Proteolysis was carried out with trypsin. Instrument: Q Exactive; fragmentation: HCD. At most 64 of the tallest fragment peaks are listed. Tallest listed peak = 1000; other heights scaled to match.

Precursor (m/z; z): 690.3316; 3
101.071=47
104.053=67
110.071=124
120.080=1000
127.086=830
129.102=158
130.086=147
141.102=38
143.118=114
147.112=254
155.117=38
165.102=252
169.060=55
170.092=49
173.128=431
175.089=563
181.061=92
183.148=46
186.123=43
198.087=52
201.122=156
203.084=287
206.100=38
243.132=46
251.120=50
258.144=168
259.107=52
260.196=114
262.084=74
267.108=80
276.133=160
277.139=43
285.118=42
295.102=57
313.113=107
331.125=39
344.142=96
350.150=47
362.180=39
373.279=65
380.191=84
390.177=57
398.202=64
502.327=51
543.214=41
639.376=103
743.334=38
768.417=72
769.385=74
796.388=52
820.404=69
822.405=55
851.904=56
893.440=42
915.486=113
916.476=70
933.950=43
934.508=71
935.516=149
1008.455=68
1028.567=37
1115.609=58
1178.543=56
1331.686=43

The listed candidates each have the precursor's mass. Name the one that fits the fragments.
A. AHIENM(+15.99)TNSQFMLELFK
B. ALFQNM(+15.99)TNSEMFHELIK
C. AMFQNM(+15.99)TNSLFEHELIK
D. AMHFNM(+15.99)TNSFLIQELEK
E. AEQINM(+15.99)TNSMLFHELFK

Candidate C, AMFQNM(+15.99)TNSLFEHELIK. Series b and y, matched ions: 1 for A, 5 for B, 13 for C, 3 for D and 1 for E.

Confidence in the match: 99%
Fragment assignments:
m/z 120.080: Imm-F
m/z 175.089: a2
m/z 173.128: int(SL-CO)
m/z 203.084: b2
m/z 147.112: y1
m/z 276.133: int(FQ)
m/z 129.102: y1-H2O
m/z 201.122: int(SL)
m/z 130.086: y1-NH3
m/z 110.071: Imm-H
m/z 260.196: y2
m/z 915.486: y7
m/z 639.376: y5
m/z 380.191: int(HEL)
m/z 267.108: int(EH)
m/z 262.084: int(NM(+15.99))
m/z 768.417: y6
m/z 104.053: Imm-M
m/z 373.279: y3
m/z 1115.609: y9
m/z 390.177: int(FQN)
m/z 851.904: y14-NH3++
m/z 796.388: y13++
m/z 502.327: y4
m/z 350.150: b3
m/z 101.071: Imm-Q
m/z 243.132: int(EL)
m/z 933.950: y15++
m/z 543.214: int(FEHE)
m/z 362.180: int(HEL-H2O)
m/z 1028.567: y8